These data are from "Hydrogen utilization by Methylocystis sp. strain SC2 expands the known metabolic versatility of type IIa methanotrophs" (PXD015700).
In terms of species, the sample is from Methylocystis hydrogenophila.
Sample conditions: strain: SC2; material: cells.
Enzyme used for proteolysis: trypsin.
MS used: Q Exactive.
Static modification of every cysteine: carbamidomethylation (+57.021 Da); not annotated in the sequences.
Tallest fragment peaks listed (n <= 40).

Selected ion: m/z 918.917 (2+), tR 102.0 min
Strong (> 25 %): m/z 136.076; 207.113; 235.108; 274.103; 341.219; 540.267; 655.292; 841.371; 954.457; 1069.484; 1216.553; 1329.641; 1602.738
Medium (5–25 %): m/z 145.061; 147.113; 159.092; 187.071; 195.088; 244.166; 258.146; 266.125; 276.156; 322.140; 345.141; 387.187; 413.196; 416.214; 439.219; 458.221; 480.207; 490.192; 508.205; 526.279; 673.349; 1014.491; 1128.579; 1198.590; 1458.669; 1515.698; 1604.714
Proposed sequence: AYSGEIFDLWDTYEK (confidence 99%)
Theoretical neutral mass: 1835.8254 Da
Bond coverage: 13 of 14
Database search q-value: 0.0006
Measured neutral mass: 1835.819 Da
Peptide ends: one end was not made by the enzyme
Order taken from the database: A1-Y2
Marked peaks:
136.08	imm. Y
145.06	internal-SG
147.11	y1
159.09	imm. W
187.07	internal-GE
207.11	a2
235.11	b2
258.15	y2-H2O
274.10	internal-SGE
276.16	y2
322.14	b3
387.19	internal-SGEI
439.22	y3
480.21	a5
490.19	b5-H2O
508.21	b5
540.27	y4
655.29	y5
841.37	y6
954.46	y7
1069.48	y8
1216.55	y9
1329.64	y10
1458.67	y11
1515.70	y12
1602.74	y13